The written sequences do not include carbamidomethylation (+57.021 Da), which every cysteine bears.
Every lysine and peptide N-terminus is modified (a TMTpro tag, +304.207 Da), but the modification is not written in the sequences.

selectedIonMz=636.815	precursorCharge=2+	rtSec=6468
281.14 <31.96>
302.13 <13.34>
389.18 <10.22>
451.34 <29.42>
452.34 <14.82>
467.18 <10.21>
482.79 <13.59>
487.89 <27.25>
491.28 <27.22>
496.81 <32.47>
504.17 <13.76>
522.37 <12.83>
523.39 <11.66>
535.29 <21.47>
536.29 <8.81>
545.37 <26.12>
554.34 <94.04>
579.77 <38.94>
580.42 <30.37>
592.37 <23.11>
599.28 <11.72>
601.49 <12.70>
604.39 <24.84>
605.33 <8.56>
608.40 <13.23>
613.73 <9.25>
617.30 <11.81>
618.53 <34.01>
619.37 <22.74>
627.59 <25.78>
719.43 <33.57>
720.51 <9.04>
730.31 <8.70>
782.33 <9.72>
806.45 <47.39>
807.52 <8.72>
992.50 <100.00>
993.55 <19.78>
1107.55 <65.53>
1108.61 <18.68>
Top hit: WLDSWDF
Confidence: confident
Modified residues: only the fixed ones; Formula: C56[13C]7H82N10[15N]2O16; Monoisotopic mass: 1271.6147 Da; Bonds covered: 6 of 6; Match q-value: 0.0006; Protein match: Protein O-mannosyl-transferase 2 (POMT2, Q9UKY4); Residues: 744-750; Observed mass: 1271.615 Da; Order not shown by the fragments: none
Assigned peaks:
- 281.14: y2
- 467.18: y3
- 491.28: b1
- 554.34: y4
- 604.39: b2
- 605.33: b2 iso1
- 719.43: b3
- 720.51: b3 iso1
- 782.33: y6
- 806.45: b4
- 807.52: b4 iso1
- 992.50: b5
- 993.55: b5 iso1
- 1107.55: b6
- 1108.61: b6 iso1

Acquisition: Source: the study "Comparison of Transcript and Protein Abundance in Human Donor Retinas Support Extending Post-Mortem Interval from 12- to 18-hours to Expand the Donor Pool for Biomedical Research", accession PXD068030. The material is from Homo sapiens. Conditions of this sample: material: retina (macular punch inferior to fovea); mixed in multiplex: post-mortem interval 12 h and 18 h, 7 donors; fraction: high pH fraction 27% acetonitrile. The digest was prepared with trypsin. The spectra come from Orbitrap Eclipse, and fragmentation was by CID. Fragments were measured at unit resolution, so match them within 0.5 m/z.